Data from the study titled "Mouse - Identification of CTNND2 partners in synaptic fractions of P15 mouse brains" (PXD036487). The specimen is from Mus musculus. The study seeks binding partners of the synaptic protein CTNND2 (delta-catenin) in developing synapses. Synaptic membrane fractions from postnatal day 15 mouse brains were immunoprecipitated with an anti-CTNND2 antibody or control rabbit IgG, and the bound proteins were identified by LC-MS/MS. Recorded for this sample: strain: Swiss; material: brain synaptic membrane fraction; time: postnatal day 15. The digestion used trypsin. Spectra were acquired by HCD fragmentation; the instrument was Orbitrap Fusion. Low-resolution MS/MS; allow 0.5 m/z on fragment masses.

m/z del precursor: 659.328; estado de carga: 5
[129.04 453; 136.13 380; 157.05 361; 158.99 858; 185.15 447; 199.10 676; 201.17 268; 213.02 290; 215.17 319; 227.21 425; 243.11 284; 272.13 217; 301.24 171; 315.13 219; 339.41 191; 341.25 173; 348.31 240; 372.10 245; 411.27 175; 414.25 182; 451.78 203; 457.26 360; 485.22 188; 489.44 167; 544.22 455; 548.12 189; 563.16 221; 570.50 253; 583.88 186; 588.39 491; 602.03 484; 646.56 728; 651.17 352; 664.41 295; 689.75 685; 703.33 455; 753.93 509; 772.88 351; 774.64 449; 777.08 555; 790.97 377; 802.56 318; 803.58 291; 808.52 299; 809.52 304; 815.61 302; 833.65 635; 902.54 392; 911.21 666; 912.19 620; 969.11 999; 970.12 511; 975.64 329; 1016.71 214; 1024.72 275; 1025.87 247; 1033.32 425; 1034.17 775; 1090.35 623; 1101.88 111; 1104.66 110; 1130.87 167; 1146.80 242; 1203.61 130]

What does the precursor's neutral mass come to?
3291.604 Da, where the mass equals 5 times (m/z − 1.00728).

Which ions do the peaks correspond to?
158.99 imm. W, 301.24 b3, 451.78 b8²⁺, 457.26 b5, 570.50 b6-H2O, 588.39 b6, 646.56 y16³⁺, 689.75 y17³⁺, 774.64 b7, 777.08 y12²⁺, 833.65 y13²⁺, 902.54 b8, 969.11 y16²⁺, 1024.72 y17-H2O²⁺, 1090.35 y18²⁺, 1146.80 y19²⁺

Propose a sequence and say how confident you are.
TQAVGMWQVLLEDGVLNHVDQERHFQDK
How sure: high

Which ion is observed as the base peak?
mz=969.11; ion=y16²⁺; description=the last 16 residues (DGVLNHVDQERHFQDK), charge 2+

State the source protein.
Rap guanine nucleotide exchange factor 4 (Rapgef4, Q9EQZ6), residues 256 to 283.